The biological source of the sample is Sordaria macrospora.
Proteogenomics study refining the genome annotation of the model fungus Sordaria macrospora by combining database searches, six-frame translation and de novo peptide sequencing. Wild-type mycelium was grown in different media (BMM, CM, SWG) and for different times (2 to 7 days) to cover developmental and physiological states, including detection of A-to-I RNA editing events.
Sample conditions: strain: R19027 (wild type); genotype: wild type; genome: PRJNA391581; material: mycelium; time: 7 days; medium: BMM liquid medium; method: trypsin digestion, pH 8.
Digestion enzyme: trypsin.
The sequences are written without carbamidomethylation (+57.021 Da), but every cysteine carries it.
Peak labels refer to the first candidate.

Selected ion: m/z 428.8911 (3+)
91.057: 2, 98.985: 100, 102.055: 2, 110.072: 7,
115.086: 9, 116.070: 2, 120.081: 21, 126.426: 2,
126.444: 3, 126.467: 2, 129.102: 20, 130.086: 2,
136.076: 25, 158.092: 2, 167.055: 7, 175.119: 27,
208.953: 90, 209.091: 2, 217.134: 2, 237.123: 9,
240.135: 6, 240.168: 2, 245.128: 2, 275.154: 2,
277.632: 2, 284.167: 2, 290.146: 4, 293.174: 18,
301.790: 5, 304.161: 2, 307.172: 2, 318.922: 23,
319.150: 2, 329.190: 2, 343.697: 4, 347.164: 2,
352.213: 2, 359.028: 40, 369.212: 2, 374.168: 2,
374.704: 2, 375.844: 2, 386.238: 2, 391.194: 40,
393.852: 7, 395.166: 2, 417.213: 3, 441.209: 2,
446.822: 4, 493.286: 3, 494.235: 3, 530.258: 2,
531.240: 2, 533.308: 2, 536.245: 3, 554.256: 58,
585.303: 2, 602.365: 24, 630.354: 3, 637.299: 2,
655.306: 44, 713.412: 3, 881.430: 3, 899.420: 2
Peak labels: 175.119 y(1), 290.146 y(2), 391.194 y(3), 554.256 y(4), 277.632 y(4)(2+), 655.306 y(5), 899.420 y(7), 129.102 b(2)(2+), 386.238 b(3), 630.354 b(5), 158.092 y(1)-NH3, 374.168 y(3)-NH3, 536.245 y(4)-H2O, 637.299 y(5)-H2O, 319.150 y(5)-H2O(2+), 441.209 y(7)-H2O(2+), 240.168 b(2)-NH3, 369.212 b(3)-NH3, 307.172 b(5)-NH3(2+), 602.365 a(5), 217.134 internal-PF-CO, 245.128 internal-PF, 102.055 imm E, 120.081 imm F, 136.076 imm Y
Candidates:
  KKEPFTYTDR: 99%
PTMs: none
Theoretical neutral mass: 1283.6510 Da
Precursor mass error: +0.4 ppm
Cleavages seen: 7 of 9
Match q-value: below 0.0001
Protein: NAD(P)-binding domain-containing protein (SMACR_05872, A0A8S8ZKC5)
Location: 151-160
Observed mass: 1283.651 Da
Order taken from the database: P4-F5